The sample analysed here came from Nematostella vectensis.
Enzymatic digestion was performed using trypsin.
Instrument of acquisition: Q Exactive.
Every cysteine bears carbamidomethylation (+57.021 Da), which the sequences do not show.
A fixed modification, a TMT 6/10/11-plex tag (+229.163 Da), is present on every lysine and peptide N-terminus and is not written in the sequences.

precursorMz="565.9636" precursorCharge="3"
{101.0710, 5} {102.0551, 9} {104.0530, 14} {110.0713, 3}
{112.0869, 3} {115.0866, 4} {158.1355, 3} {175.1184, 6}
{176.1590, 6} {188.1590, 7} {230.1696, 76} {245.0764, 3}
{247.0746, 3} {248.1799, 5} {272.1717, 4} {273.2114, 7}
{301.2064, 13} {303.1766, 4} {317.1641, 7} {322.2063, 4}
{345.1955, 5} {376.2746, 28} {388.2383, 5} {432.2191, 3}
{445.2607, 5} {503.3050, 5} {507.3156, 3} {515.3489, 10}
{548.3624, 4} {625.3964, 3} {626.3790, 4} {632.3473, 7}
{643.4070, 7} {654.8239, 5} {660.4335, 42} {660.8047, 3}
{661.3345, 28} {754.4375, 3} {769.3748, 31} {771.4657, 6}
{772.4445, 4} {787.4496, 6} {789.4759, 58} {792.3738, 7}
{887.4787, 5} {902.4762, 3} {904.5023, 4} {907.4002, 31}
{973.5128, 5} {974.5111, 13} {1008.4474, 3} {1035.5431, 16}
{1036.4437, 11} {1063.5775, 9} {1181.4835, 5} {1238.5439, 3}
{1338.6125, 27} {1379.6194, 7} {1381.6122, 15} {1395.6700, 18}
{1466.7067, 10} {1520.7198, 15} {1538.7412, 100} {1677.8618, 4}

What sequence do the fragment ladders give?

Converting the precursor at m/z 565.9636 (3+) to neutral mass gives 1694.869 Da.

The y ladder begins at 19.018 (water plus a proton) and is read from the C-terminus:
y1 376.2746: +357.2568 = K(+229.16)
y3 660.4335: +284.1589 = possibly Q + R (order not shown)
y4 789.4759: +129.0424 = E
y5 904.5023: +115.0264 = D
y6 1035.5431: +131.0408 = M
y ion 1395.6700: +360.1269 = an unread stretch
Remainder from the last y ion to MH+: 300.21 = A with the terminal +229.16

b series, read from the N-terminus, beginning at a proton (1.007):
b1 301.2064: +300.1991 = A with the terminal +229.16
b2 388.2383: +87.0319 = S
b3 445.2607: +57.0224 = G
b5 661.3345: +216.0738 = possibly D + T, or E + S (order not shown)
b6 792.3738: +131.0393 = M
b7 907.4002: +115.0264 = D
b8 1036.4437: +129.0435 = E
MH+ minus water minus the last b ion: 641.42 = an unread stretch

Putting the steps together: ASG(216.0738 Da)MDE(284.1589 Da)K. This is not a full sequence.

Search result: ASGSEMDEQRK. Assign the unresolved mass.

Gap 216.0738 -> SE (216.075)
Gap 284.1589 -> QR (284.160)
Calculated mass 1694.866 Da; observed 1694.869 Da.

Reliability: very strong, 99%
Annotation:
ion	m/z
immonium Q	101.07
immonium E	102.06
immonium M	104.05
immonium R-NH3	112.09
cleaved tag	230.17
DE internal	245.08
MD internal	247.07
a1	273.21
b1	301.21
y3-NH3++	322.21
y1	376.27
b2	388.24
b3	445.26
y2-NH3	515.35
y3-NH3	643.41
y9++	654.82
y3	660.43
b10++	660.80
b5	661.33
y4-H2O	771.47
y4-NH3	772.44
y4	789.48
b6	792.37
y5-NH3	887.48
y5	904.50
b7	907.40
a8	1008.45
y6	1035.54
b8	1036.44
y10	1395.67